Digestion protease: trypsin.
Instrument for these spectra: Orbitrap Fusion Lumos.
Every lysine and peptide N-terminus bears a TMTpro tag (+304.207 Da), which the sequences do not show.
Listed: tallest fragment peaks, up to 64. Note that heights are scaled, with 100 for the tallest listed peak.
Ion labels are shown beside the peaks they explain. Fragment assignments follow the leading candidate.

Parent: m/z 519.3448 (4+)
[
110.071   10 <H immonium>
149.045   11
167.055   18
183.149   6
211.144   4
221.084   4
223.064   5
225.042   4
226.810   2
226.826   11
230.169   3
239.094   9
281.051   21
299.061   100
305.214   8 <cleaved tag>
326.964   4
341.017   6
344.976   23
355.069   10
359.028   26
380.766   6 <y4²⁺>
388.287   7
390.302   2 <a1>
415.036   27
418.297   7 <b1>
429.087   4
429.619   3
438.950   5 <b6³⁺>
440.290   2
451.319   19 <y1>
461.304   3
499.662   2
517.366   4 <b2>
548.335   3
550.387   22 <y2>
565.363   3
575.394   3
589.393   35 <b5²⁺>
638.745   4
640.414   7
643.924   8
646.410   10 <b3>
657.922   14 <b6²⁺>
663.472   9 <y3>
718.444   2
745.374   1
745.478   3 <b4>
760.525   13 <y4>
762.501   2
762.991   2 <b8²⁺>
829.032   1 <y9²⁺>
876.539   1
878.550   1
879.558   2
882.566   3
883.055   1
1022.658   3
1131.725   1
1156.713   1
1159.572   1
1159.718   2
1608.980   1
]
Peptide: IVEVKHPLVK
Posterior probability: 0.99
Mods: only the fixed ones | Precursor error: +0.3 ppm | Intensity explained: 32% | Backbone bonds with an ion: 9 of 9 | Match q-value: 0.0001 | Measured neutral mass: 2073.350 Da | Stretches of unproven order: none